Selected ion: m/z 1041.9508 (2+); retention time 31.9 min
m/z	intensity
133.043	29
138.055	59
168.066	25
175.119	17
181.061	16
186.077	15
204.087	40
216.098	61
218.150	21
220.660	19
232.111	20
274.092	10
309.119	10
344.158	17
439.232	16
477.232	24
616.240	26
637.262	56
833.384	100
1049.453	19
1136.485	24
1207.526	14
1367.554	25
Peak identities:
218.150 → y2
477.232 → y5
637.262 → y6
833.384 → y8
1049.453 → y10
1136.485 → y11
1207.526 → y12
1367.554 → y13
216.098 → b2
344.158 → b4
439.232 → b5-H2O
616.240 → PVC[Carbamidomethyl]GSD internal
133.043 → immonium C(cam)
Plausible peptides:
1) SQAGLC[Carbamidomethyl]VC[Carbamidomethyl]ASSEPVC[Carbamidomethyl]GSDAK, probability 0.99
Molecular formula: C81H135N25O33S3; Calculated monoisotopic mass: 2081.8816 Da; Precursor mass error: +2.6 ppm; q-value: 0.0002; Protein match: Serine protease HTRA1 (HTRA1, A0A3Q2H9Q8); Location: 147-166; Species: Equus caballus; Neutral mass: 2081.887 Da; Residues the ladder does not order: S1-Q2, A3-G4, L5-V7, S11-E12, P13-V14, G16-D18, A19-K20

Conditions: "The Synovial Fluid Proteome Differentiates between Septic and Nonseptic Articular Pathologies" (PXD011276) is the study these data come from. The origin of the sample is Equus caballus. Conditions of this sample: material: synovial fluid; health: osteochondrosis; extract: ProteoMiner low-abundance protein enrichment, on-bead tryptic digest. Protease: trypsin. Acquisition instrument: Q Exactive.